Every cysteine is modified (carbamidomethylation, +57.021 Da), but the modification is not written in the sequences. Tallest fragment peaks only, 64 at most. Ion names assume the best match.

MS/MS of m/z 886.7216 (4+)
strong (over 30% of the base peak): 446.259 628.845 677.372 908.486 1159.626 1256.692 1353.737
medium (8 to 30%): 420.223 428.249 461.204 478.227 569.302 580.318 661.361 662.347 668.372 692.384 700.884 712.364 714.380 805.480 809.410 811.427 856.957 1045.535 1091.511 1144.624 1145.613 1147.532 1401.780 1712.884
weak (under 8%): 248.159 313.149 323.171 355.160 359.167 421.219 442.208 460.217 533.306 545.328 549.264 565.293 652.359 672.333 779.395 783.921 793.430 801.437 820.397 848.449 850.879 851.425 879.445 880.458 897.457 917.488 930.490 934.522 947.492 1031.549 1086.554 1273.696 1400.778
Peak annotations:
248.159,y2+
313.149,QPS internal
323.171,PPQ internal
355.160,PQE internal
359.167,b3-H2O+
420.223,PPPQ internal
428.249,y4-H2O+
446.259,y4+
460.217,b4-H2O+
461.204,b4-NH3+
478.227,b4+
533.306,PPPQL internal
545.328,y5+
549.264,PPPQE internal
565.293,PPQEI internal
580.318,y10++
628.845,y11++
661.361,PPPQLQ internal
662.347,PPPQEI internal
668.372,y12-H2O++
672.333,b6+
677.372,y12++
712.364,PPQEIF internal
714.380,PQEIFV internal
805.480,y7+
917.488,y8-NH3+
930.490,b16-H2O++
934.522,y8+
1086.554,b19-H2O++
1159.626,y10+
1256.692,y11+
1353.737,y12+
First choice: QTFTPPPQLQQQQVKQPSQPPPQEIFVPTTK isolated at M+1 (prob. 0.90)
PTMs: none | Molecular formula: C161H252N42O48 | Monoisotopic mass: 3541.8569 Da | Source protein: Small proline-rich protein 3 (SPRR3, Q9UBC9) | Location: 8-38 | Observed mass: 3542.857 Da (M+1 peak) | Residues whose order the peaks leave open: Q1-T4, P7-Q19, P22-Q23, I25-F26, P28-T29, T30-K31

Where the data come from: Species: Homo sapiens. Sample details: material: urine; method: MStern blot, Q Exactive, 75 min gradient, DDA. Protein cleavage by trypsin. Frag. method: HCD.